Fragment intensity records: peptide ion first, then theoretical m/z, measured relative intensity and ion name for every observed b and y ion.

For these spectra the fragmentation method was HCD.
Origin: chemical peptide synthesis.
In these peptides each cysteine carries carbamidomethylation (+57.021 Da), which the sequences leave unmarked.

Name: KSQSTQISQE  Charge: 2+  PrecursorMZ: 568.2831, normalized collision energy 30
(148.060;0.43) [y1]
(216.134;0.04) [b2]
(276.119;0.43) [y2]
(330.669;0.13) [b6(2+)]
(344.193;0.11) [b3]
(363.151;0.41) [y3]
(387.211;0.06) [b7(2+)]
(430.727;0.18) [b8(2+)]
(431.225;0.13) [b4]
(476.235;0.08) [y4]
(532.273;0.12) [b5]
(660.331;0.83) [b6]
(773.415;1.00) [b7]
(860.447;0.47) [b8]
(988.506;0.17) [b9]

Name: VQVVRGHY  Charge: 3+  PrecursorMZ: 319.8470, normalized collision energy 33
(182.081;0.47) [y1]
(228.134;0.11) [b2]
(319.140;0.25) [y2]
(365.703;0.27) [y6(2+)]
(376.162;0.21) [y3]
(532.263;0.18) [y4]
(631.331;1.00) [y5]
(730.399;0.29) [y6]

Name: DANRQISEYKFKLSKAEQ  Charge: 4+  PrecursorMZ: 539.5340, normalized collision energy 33
(147.076;0.75) [y1]
(187.071;0.34) [b2]
(229.111;0.08) [b4(2+)]
(238.129;0.05) [y4(2+)]
(276.119;0.09) [y2]
(293.141;0.32) [b5(2+)]
(301.114;0.01) [b3]
(338.187;0.05) [y6(2+)]
(347.156;0.06) [y3]
(349.683;0.04) [b6(2+)]
(393.199;0.09) [b7(2+)]
(402.235;0.03) [y7(2+)]
(414.568;0.05) [y10(3+)]
(457.215;0.26) [b4]
(475.251;0.14) [y4]
(475.769;0.07) [y8(2+)]
(486.593;0.09) [y12(3+)]
(524.287;0.04) [y13(3+)]
(531.951;0.02) [b13(3+)]
(562.283;0.35) [y5]
(585.274;1.00) [b5]
(603.660;0.02) [b15(3+)]
(619.007;0.09) [y15(3+)]
(621.348;0.47) [y10(2+)]
(627.339;0.06) [b16(3+)]
(657.022;0.68) [y16(3+)]
(670.353;0.14) [b17(3+)]
(675.367;0.34) [y6]
(680.701;0.13) [y17(3+)]
(685.869;0.23) [y11(2+)]
(698.358;0.17) [b6]
(729.385;0.98) [y12(2+)]
(740.881;0.03) [b12(2+)]
(785.390;0.04) [b7]
(785.927;0.09) [y13(2+)]
(803.462;0.15) [y7]
(914.433;0.07) [b8]
(950.531;0.15) [y8]
(1077.496;0.02) [b9]
(1078.625;0.03) [y9]

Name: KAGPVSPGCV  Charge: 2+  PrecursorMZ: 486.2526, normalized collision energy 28
(118.086;0.37) [y1]
(200.139;0.06) [b2]
(257.161;0.05) [b3]
(278.117;0.36) [y2]
(319.187;0.01) [b7(2+)]
(335.138;0.07) [y3]
(347.698;0.07) [b8(2+)]
(354.214;0.02) [b4]
(427.713;0.36) [b9(2+)]
(432.191;0.93) [y4]
(453.282;0.61) [b5]
(519.223;0.51) [y5]
(540.314;1.00) [b6]
(637.367;0.04) [b7]
(694.388;0.55) [b8]
(715.344;0.03) [y7]
(772.366;0.05) [y8]
(854.419;0.62) [b9]